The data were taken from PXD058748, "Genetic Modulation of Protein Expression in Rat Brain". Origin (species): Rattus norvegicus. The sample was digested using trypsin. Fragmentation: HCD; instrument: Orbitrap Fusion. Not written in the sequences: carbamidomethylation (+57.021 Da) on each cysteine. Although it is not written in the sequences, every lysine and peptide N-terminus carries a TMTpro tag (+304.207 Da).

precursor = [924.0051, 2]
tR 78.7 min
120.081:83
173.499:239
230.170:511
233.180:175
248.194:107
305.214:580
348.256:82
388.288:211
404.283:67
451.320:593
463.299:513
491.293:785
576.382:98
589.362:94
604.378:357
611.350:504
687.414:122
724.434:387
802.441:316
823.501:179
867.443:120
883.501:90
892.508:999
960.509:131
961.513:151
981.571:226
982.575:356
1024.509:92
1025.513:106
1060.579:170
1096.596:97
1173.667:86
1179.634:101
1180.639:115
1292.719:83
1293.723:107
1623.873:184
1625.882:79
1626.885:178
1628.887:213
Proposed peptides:
#1 WLM(ox)DGTVLCK | 99%
Elemental formula: C70[13C]14H137N15[15N]4O22S2; Calculated mass: 1845.9978 Da; Mass error: -1.2 ppm; Explained intensity: 58%; Bond coverage: 8 of 9; Source protein: Transgelin-3 (Tagln3, P37805); Residues: 55-64; Taxon: Rattus norvegicus
Labelled peaks: 491.29 = b1; 451.32 = y1; 305.21 = cleaved tag; 463.30 = a1; 611.35 = y2; 724.43 = y3; 604.38 = b2; 802.44 = b4-CH4SO; 981.57 = y6; 823.50 = y4; 961.51 = b6-CH4SO 13C; 960.51 = b6-CH4SO; 687.41 = b3-CH4SO; 1180.64 = y8-CH4SO 13C; 1293.72 = y9-CH4SO 13C; 1025.51 = b6 13C; 1179.63 = y8-CH4SO; 576.38 = a2; 1096.60 = y7; 1024.51 = b6; 1292.72 = y9-CH4SO